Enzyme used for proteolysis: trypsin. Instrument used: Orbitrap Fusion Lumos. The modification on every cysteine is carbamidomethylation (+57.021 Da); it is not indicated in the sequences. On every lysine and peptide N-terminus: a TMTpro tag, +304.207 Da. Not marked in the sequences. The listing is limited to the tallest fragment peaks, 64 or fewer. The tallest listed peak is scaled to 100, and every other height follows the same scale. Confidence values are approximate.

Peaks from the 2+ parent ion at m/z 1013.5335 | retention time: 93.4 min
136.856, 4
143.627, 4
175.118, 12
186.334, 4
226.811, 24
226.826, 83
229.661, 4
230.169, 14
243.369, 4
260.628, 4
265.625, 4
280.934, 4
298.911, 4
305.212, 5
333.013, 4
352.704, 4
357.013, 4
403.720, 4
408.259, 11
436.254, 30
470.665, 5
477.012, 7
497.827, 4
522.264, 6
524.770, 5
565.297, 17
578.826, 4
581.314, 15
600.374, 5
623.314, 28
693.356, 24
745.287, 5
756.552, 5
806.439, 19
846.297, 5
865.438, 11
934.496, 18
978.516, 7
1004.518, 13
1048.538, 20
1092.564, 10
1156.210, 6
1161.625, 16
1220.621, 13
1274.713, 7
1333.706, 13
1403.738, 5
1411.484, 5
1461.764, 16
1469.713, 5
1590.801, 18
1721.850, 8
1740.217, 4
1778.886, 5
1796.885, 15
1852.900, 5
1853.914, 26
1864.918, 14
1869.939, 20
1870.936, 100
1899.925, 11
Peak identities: 175.118 = y1; 522.264 = y4; 623.314 = y5; 865.438 = y7; 978.516 = y8; 1092.564 = y9; 1220.621 = y10; 1333.706 = y11; 1461.764 = y12; 1590.801 = y13; 436.254 = b1; 565.297 = b2; 693.356 = b3; 806.439 = b4; 934.496 = b5; 1048.538 = b6; 1161.625 = b7; 1274.713 = b8; 1403.738 = b9; 408.259 = a1; 1004.518 = parent-H2O(2+); 305.212 = tag ion
Candidate: MQ[+0.9840]QLQNIIETAFER
P(correct): 0.99
Modifications: deamidation on Q2 | Chemical formula: C82[13C]7H145N21[15N]2O28S | Monoisotopic mass: 2025.0526 Da | Error: -0.1 ppm | Intensity explained: 41% | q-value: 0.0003 | Measured neutral mass: 2025.052 Da